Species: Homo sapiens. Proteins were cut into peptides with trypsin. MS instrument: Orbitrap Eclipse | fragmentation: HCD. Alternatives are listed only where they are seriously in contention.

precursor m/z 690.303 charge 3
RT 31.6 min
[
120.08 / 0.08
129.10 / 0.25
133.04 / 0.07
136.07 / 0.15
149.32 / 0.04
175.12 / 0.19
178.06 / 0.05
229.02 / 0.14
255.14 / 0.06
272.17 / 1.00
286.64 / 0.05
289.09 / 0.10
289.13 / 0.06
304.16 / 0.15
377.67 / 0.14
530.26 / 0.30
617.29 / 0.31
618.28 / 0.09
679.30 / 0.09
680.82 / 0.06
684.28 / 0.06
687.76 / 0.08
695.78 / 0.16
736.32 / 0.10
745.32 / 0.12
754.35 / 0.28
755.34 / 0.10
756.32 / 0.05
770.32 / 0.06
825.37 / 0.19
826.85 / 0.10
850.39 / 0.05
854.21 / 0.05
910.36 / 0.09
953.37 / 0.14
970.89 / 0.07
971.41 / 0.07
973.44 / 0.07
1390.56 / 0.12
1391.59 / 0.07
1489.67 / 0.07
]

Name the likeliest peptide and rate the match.
KC(+57.02)QYVGNC(+57.02)SFAHSPEER - very strong

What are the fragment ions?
[(120.08, "imm. F"), (133.04, "imm. C(cam)"), (136.07, "imm. Y"), (175.12, "y1"), (289.09, "internal C(+57.02)Q"), (289.13, "b2"), (304.16, "y2"), (377.67, "y6^2+"), (530.26, "y4"), (617.29, "y5"), (679.30, "b5"), (684.28, "p-H2O^3+"), (695.78, "y12^2+"), (736.32, "y6-H2O"), (745.32, "y13^2+"), (754.35, "y6"), (770.32, "b13^2+"), (825.37, "y7"), (826.85, "y14^2+"), (850.39, "b7"), (970.89, "y16^2+"), (1390.56, "y12")]

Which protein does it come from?
Zinc finger CCCH domain-containing protein 7A (ZC3H7A, Q8IWR0), residues 783 to 799; number of other genes with the same peptide: 1.